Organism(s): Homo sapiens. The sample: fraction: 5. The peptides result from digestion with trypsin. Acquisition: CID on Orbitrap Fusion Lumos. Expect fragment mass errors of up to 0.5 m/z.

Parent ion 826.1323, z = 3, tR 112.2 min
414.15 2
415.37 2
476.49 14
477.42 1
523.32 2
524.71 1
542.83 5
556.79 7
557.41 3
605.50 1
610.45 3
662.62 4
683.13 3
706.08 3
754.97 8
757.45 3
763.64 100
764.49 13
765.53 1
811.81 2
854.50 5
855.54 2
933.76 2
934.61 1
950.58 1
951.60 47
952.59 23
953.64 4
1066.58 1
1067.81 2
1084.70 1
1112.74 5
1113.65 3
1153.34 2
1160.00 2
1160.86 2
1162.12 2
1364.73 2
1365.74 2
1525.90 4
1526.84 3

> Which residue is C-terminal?
K (lysine).

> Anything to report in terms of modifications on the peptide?
Yes, list a TMT 6/10/11-plex tag on the N-terminus, a TMT 6/10/11-plex tag on K2 and a TMT 6/10/11-plex tag on K15.

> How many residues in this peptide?
Residue count: 15.

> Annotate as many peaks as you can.
610.45 -> y3, 757.45 -> y4, 854.50 -> y5, 951.60 -> y6, 476.49 -> y6^2, 1066.58 -> y7, 1364.73 -> y10, 683.13 -> y10^2, 415.37 -> b3^2, 1112.74 -> b5, 662.62 -> b7^2, 706.08 -> b8^2, 1525.90 -> b9, 763.64 -> b9^2, 855.54 -> y5 M+1, 952.59 -> y6 M+1, 1113.65 -> b5 M+1, 1365.74 -> y10 M+1, 1526.84 -> b9 M+1

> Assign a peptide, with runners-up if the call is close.
[+229.1629]-LK[+229.1629]EPWPNSDPPFSFK[+229.1629], probability 0.99

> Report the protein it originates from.
Integrin beta-4 (ITGB4, P16144), residues 190 to 204.

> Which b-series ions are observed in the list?
b3, b5, b7, b8 and b9.

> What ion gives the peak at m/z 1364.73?
The peak at m/z 1364.73 is the ion y10, which here means the last 10 residues (PNSDPPFSFK), charge 1+.

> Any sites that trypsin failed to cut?
1: after K2.